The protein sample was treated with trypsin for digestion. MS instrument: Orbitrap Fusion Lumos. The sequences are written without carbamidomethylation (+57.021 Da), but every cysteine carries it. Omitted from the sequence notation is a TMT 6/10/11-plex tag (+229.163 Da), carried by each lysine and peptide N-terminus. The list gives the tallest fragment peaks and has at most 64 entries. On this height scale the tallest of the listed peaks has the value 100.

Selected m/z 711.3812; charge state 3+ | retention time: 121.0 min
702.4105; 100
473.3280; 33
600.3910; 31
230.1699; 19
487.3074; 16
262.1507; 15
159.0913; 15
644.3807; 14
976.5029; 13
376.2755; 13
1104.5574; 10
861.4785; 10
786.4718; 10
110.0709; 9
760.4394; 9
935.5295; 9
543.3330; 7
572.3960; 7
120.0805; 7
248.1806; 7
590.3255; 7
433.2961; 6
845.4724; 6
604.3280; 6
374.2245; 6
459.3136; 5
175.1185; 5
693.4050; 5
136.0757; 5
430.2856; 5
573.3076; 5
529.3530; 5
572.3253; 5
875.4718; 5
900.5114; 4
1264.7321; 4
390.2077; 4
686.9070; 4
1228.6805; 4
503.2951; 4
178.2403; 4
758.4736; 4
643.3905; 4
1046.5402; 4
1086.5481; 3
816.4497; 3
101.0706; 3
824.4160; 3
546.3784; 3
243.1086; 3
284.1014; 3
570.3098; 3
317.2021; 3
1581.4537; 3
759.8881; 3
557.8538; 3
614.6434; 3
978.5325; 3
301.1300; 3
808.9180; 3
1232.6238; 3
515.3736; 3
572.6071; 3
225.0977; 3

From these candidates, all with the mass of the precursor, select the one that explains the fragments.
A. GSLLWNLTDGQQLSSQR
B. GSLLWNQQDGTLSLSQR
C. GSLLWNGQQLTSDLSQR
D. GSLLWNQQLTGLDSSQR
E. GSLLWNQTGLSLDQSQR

B, that is, GSLLWNQQDGTLSLSQR. How many b and y ions does each candidate match? 9 for A, 13 for B, 9 for C, 10 for D and 9 for E.

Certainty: 0.98
Labelled peaks: [(175.1185, "y1"), (390.2077, "y3"), (503.2951, "y4"), (590.3255, "y5"), (861.4785, "y8"), (976.5029, "y9"), (1104.5574, "y10"), (1232.6238, "y11"), (374.2245, "b2"), (487.3074, "b3"), (600.3910, "b4"), (786.4718, "b5"), (900.5114, "b6"), (1086.5481, "y10-H2O"), (459.3136, "a3"), (572.3960, "a4"), (758.4736, "a5"), (101.0706, "immonium Q"), (159.0913, "immonium W"), (230.1699, "tag ion")]